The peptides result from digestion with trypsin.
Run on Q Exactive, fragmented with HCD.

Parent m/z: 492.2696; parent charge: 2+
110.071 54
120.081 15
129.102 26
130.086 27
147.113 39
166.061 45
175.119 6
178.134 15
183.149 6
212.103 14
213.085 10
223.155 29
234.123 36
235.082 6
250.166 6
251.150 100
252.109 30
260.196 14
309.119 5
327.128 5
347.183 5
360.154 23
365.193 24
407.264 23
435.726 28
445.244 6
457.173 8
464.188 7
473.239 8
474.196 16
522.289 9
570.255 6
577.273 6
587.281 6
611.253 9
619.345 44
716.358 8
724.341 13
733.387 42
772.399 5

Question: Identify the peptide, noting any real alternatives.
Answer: LHNPDFLK (0.99)

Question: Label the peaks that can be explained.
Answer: 110.071 immonium H, 120.081 immonium F, 129.102 y1-H2O, 130.086 y1-NH3, 147.113 y1, 212.103 NP internal, 213.085 PD internal, 223.155 a2, 251.150 b2, 252.109 HN internal, 260.196 y2, 327.128 NPD internal, 347.183 b3-H2O, 360.154 PDF internal, 365.193 b3, 407.264 y3, 435.726 y7++, 464.188 HNPD internal, 473.239 PDFL internal, 474.196 NPDF internal, 522.289 y4, 577.273 b5, 619.345 y5, 716.358 y6-NH3, 724.341 b6, 733.387 y6

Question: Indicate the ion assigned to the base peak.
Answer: The signal at m/z 251.150 is annotated b2: the first 2 residues (LH), charge 1+.

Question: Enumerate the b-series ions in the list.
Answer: b2, b3, b5 and b6.

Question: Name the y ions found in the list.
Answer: y1, y2, y3, y4, y5, y6 and y7.